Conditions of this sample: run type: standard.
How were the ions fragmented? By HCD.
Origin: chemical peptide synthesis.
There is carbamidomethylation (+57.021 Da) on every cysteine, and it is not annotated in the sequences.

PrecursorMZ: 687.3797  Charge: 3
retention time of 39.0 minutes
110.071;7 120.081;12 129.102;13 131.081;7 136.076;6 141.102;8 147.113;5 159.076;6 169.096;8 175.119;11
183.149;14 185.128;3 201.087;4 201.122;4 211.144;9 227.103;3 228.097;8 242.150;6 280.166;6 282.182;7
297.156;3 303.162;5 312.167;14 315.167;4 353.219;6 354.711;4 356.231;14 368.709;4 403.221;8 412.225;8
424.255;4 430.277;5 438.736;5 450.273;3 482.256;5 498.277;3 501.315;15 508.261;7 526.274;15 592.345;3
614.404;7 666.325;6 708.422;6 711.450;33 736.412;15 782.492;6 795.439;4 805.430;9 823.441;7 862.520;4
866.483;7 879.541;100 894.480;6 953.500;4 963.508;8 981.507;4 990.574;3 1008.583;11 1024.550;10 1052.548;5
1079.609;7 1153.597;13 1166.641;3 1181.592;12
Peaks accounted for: 879.541 -> y9; 711.450 -> y7; 501.315 -> y5; 526.274 -> b6; 736.412 -> b8; 183.149 -> int(PL-28); 312.167 -> b7^2; 356.231 -> y7^2; 1153.597 -> a13; 1181.592 -> b13; 1008.583 -> y10; 175.119 -> y1; 1024.550 -> a12; 211.144 -> int(PL); 805.430 -> b9-18; 169.096 -> int(PA); 412.225 -> b9^2; 403.221 -> b9-18^2; 963.508 -> b11-18; 141.102 -> int(PA-28); 866.483 -> a10; 282.182 -> int(APL); 823.441 -> b9; 508.261 -> b6-18; 614.404 -> y6; 131.081 -> int(SA-28); 782.492 -> y8; 894.480 -> b10; 353.219 -> int(APLA); 159.076 -> int(SA); 438.736 -> b10-18^2; 482.256 -> b11-18^2; 430.277 -> y4; 303.162 -> b7-18^2; 1052.548 -> b12; 424.255 -> int(PLAAA); 201.122 -> int(LS); 201.087 -> int(AE); 862.520 -> y9-17; 368.709 -> b8^2; 981.507 -> b11; 227.103 -> int(EP); 450.273 -> int(PAPLA); 990.574 -> y10-18; 498.277 -> a6; 185.128 -> int(LA)
Possible sequences:
1. GRPAGSPLSASAEPAPLAAAIR [0.99]
Modified residues: none | Formula: C89H150N28O28 | Calculated monoisotopic mass: 2059.1174 Da | Precursor mass error: -0.1 ppm | Bonds covered: 14 of 21 | Order not fixed by the main ion series: G1-S6, A19-I21